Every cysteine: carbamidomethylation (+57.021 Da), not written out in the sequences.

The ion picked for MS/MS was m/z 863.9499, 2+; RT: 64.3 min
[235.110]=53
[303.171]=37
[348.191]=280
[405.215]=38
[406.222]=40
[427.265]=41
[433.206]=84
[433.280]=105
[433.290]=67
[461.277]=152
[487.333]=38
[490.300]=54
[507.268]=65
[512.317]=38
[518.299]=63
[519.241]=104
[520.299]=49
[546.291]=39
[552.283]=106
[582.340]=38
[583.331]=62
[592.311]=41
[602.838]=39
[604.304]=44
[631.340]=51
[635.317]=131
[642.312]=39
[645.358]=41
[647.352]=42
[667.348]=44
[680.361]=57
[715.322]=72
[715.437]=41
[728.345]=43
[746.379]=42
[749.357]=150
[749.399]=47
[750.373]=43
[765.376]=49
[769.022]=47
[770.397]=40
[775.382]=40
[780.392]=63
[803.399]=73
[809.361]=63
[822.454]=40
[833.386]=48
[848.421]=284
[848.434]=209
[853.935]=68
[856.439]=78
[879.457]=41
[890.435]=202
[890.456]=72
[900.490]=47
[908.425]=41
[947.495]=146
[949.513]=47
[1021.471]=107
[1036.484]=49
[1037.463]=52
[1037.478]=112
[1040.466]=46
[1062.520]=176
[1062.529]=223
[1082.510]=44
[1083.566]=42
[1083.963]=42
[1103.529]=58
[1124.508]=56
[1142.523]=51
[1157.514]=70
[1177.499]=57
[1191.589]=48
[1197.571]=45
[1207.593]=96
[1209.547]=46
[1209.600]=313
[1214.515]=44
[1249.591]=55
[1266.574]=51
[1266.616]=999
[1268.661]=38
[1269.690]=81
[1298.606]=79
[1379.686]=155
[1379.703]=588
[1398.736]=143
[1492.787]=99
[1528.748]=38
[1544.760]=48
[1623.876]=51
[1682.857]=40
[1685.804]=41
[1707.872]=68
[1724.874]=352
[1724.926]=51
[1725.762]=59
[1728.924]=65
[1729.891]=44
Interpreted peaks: 520.30: y4 | 635.32: y5 +D | 749.36: y6 +N | 848.43: y7 +V | 947.50: y8 +V | 1062.53: y9 +D | 1209.60: y10 +F | 1266.62: y11 +G | 1379.70: y12 +I | 1492.79: y13 +I | 235.11: b2 +YA | 348.19: b3 +I | 461.28: b4 +I | 518.30: b5 +G | 780.39: b7 +FD | 879.46: b8 +V | 1207.59: b11 +VND | 1191.59: y10-18 | 1249.59: y11-17 | 647.35: b6-18 | 433.28: a4 | 490.30: a5 | 433.21: internal IGFD
Candidates, best first:
#1 YAIIGFDVVNDMLTR	firm, 99%
Error: +5.4 ppm | Share of listed intensity explained: 44% | Precursor neutral mass: 1725.885 Da | Stretches of unproven order: Y1-A2, M12-R15

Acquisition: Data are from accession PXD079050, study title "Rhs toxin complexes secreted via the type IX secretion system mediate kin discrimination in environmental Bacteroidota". The sample comes from Chryseobacterium nematophagum. Experimental condition: material: culture supernatant (secreted proteins); time: overnight culture; extract: TCA precipitation. Protease: trypsin. Instrument of acquisition: timsTOF HT.